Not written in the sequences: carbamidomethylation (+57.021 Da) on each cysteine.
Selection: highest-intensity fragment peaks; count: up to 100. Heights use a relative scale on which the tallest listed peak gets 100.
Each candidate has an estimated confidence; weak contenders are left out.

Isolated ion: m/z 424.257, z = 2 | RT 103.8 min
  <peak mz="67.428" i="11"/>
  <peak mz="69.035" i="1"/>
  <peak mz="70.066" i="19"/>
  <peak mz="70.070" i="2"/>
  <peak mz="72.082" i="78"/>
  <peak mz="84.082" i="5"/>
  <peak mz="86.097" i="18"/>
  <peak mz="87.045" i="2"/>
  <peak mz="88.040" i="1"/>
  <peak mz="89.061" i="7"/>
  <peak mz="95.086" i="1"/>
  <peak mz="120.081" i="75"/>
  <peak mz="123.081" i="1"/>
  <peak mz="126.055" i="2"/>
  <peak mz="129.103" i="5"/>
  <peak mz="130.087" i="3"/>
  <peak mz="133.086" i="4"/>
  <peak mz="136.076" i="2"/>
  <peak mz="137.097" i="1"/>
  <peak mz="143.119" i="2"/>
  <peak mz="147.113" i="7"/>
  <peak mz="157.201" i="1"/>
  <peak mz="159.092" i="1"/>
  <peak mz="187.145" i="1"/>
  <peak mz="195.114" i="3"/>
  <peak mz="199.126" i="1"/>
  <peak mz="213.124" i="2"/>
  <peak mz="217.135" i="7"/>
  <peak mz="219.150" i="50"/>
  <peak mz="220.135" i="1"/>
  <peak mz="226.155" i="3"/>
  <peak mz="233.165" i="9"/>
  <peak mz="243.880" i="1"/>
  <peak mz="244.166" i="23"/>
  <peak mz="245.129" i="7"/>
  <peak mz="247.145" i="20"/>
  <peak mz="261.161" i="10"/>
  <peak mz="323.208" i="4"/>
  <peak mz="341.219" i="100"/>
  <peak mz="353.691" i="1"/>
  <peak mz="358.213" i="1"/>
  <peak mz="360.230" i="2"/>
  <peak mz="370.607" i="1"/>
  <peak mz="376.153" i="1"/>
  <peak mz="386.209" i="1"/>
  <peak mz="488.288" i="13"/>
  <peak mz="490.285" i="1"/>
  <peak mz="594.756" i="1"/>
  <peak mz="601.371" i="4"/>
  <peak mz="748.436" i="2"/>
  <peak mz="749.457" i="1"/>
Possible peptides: {"VFIFPPK": 0.50, "VFLFPPK": 0.50}
Identified fragments under the best match:
147.113: y1
244.166: y2
341.219: y3
488.288: y4
601.371: y5
748.436: y6
247.145: b2
360.230: b3
129.103: y1-H2O
130.087: y1-NH3
226.155: y2-H2O
323.208: y3-H2O
219.150: a2
195.114: int PP
217.135: int FP-CO
233.165: int FI-CO
245.129: int FP
261.161: int FI
358.213: int IFP
70.066: Imm-P
72.082: Imm-V
84.082: Imm-K-NH3
86.097: Imm-L/I
120.081: Imm-F

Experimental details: Proteolytic enzyme: trypsin. Recorded with HCD fragmentation (instrument: Q Exactive HF).